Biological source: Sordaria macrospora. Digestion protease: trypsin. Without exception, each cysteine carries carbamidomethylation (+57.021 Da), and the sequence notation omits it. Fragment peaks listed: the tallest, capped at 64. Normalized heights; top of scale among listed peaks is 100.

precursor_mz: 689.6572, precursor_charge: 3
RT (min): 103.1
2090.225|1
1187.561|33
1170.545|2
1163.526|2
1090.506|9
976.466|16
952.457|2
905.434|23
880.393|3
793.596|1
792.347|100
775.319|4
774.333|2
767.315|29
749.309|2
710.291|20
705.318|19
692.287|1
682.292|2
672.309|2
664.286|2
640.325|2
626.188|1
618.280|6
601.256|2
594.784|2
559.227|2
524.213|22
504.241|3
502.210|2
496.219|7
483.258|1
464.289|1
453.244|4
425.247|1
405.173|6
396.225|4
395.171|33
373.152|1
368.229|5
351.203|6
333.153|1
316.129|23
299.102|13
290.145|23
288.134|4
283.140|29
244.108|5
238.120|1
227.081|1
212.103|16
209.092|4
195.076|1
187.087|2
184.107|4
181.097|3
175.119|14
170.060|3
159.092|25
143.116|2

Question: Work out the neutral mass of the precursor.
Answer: Neutral mass: 2065.950 Da; formula: (m/z − 1.00728) × 3.

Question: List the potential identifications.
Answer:
  (-17.03)-QPWEWGIPNAISSNVDDR: 99%

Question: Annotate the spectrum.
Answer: 792.347 = y7; 1187.561 = y11; 395.171 = b3; 767.315 = b6; 283.140 = int. PNA; 159.092 = immonium W; 905.434 = y8; 290.145 = y2; 316.129 = int. WE; 524.213 = b4; 710.291 = b5; 705.318 = y6; 212.103 = int. PN; 976.466 = y9; 175.119 = y1; 1090.506 = y10; 496.219 = a4; 618.280 = y5; 405.173 = y3; 244.108 = y4-NH3++; 396.225 = int. IPNA; 288.134 = int. WE-CO; 209.092 = b2; 184.107 = int. PN-CO; 775.319 = y7-NH3; 504.241 = y4; 181.097 = a2; 880.393 = b7; 559.227 = int. WEWG; 774.333 = y7-H2O; 1170.545 = y11-NH3; 749.309 = b6-H2O; 502.210 = int. WEW; 601.256 = y5-NH3; 692.287 = b5-H2O; 483.258 = int. PNAIS; 373.152 = int. EWG

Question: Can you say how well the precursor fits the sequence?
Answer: By calculation the m/z is 689.6571, which means an error of +0.2 ppm.